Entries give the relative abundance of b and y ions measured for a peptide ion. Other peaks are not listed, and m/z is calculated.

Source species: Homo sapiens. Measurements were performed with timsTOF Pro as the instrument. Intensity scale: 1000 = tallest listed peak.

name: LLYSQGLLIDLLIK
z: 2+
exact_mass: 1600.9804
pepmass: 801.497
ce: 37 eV
m_z: [227.175, 390.239, 605.329, 714.476, 827.560, 888.519, 997.666, 1212.756]
ab: [551, 687, 1000, 837, 367, 952, 428, 531]
ion: ["b2", "b3", "b5", "y6", "y7", "b8", "y9", "y11"]

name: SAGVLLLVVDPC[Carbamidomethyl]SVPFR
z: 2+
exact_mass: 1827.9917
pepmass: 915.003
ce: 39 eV
m_z: [315.166, 419.240, 428.250, 654.419, 753.487, 862.424, 977.451, 1076.519, 1401.756]
ab: [275, 540, 478, 1000, 259, 393, 337, 382, 275]
ion: ["b4", "y3", "b5", "b7", "b8", "y7", "y8", "y9", "y12"]

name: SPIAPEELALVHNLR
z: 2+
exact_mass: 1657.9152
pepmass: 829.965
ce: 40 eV
m_z: [298.176, 369.213, 402.246, 539.305, 595.309, 638.373, 724.351, 751.457, 822.494, 837.435, 908.472, 1193.664, 1290.716, 1474.838]
ab: [425, 346, 827, 977, 788, 1000, 653, 504, 480, 905, 567, 94, 748, 740]
ion: ["b3", "b4", "y3", "y4", "b6", "y5", "b7", "y6", "y7", "b8", "b9", "y10", "y11", "y13"]